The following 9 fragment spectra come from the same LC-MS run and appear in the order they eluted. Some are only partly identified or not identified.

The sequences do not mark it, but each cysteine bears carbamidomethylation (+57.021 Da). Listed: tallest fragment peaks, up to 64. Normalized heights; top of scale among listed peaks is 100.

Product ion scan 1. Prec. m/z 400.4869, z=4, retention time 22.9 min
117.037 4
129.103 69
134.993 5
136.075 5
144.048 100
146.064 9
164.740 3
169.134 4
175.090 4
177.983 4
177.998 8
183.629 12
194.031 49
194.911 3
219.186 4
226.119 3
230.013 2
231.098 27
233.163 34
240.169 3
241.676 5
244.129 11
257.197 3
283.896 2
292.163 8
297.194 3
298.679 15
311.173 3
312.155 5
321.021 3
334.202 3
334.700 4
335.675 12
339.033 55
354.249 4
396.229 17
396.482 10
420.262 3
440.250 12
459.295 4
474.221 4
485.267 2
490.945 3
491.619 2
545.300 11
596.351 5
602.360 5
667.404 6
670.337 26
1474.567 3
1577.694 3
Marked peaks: no assignments
Putative peptide: no reliable match

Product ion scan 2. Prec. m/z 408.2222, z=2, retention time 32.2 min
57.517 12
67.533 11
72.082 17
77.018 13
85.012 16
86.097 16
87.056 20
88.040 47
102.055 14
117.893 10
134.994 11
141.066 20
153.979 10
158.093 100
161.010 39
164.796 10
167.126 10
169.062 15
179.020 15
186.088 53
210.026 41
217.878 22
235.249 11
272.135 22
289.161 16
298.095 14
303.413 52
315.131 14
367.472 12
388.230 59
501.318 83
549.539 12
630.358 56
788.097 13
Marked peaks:
ion	m/z
y3	388.230
y4	501.318
y5	630.358
b2	186.088
b3	315.131
b2-17	169.062
a2	158.093
immonium V	72.082
immonium L/I	86.097
immonium N	87.056
immonium E	102.055
Putative peptide: ANELNVR
P(correct): 30%
Other candidates: anything else, 70%

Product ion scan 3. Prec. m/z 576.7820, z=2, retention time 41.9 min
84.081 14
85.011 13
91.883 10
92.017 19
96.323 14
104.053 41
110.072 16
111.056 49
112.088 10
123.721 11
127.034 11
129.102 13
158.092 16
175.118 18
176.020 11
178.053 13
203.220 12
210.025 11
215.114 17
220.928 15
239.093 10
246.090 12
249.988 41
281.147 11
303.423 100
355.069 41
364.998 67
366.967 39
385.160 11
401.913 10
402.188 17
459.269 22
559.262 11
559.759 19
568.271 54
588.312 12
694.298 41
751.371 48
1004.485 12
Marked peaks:
ion	m/z
y1	175.118
y4	459.269
y5	588.312
y6	751.371
b2	246.090
b3	402.188
b5	694.298
y1-17	158.092
y2-17	215.114
y8-17	1004.485
b3-17	385.160
precursor-17^2	568.271
immonium M	104.053
immonium R-17	112.088
Putative peptide: MNRYELNGR
P(correct): 95%

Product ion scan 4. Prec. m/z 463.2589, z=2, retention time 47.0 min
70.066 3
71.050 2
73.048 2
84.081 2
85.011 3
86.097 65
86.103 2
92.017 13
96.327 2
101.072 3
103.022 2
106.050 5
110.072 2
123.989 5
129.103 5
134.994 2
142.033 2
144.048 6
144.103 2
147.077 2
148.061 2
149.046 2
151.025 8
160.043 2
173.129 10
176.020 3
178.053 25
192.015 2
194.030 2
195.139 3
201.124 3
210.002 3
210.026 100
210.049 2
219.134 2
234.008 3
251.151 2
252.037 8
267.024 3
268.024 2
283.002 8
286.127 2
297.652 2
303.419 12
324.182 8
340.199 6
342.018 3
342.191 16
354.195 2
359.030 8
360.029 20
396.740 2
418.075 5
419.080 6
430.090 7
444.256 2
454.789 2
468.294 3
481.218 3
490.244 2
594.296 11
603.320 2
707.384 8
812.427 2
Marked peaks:
ion	m/z
y1	106.050
y2	219.134
y7	812.427
b2	201.124
b5	594.296
b5^2	297.652
b6	707.384
b6^2	354.195
a2	173.129
internal SQQH	481.218
immonium L/I	86.097
immonium Q	101.072
immonium H	110.072
Putative peptide: LSQQHLLS
P(correct): 45%
Other candidates: anything else, 55%

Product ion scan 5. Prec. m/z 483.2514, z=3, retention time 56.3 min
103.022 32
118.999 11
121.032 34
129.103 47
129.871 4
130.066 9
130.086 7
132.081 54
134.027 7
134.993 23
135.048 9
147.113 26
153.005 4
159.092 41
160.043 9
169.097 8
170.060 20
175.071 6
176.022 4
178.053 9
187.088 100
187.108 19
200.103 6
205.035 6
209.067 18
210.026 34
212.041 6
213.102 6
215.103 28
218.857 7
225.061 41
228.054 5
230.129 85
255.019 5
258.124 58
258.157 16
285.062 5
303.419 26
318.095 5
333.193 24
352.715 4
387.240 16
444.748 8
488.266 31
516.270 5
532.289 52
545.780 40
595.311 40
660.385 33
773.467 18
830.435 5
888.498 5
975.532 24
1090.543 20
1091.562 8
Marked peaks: no assignments
Putative peptide: no peptide assigned

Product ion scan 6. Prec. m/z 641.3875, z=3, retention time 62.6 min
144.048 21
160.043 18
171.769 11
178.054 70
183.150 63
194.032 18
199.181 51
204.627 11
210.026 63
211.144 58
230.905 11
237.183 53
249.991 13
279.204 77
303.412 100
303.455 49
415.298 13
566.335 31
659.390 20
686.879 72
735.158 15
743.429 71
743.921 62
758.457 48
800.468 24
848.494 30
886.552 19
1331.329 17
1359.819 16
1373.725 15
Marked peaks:
ion	m/z
y6	659.390
y7	758.457
y8	886.552
y13^2	686.879
y14^2	743.429
y16^2	848.494
a2	199.181
Putative peptide: LIPLLGNSEVKVQTAALR
P(correct): 90%

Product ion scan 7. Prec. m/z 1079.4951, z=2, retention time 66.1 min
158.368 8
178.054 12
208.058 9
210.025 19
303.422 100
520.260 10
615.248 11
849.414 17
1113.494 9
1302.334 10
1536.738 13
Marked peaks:
ion	m/z
y4	520.260
y7	849.414
y14	1536.738
Putative peptide: SFCGAVDGLDTSVLSEMQNK
P(correct): 60%
Other candidates: anything else, 40%

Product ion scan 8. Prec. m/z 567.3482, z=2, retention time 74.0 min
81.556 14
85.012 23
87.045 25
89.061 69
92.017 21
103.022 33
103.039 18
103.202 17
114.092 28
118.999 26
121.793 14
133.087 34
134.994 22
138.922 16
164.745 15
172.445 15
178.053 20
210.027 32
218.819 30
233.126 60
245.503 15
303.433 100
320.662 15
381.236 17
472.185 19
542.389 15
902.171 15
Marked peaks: no assignments
Putative peptide: no confident match

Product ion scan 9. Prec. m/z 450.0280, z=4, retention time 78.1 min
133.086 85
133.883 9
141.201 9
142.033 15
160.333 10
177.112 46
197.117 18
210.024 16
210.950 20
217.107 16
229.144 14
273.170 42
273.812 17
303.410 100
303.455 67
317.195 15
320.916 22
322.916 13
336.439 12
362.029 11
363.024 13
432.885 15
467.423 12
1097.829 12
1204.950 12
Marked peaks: no assignments
Putative peptide: unidentified

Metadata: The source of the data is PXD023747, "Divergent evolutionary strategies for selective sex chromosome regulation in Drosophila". Origin (species): Drosophila virilis. Proteins were cut into peptides with trypsin. Spectra were recorded on Q Exactive HF using HCD fragmentation.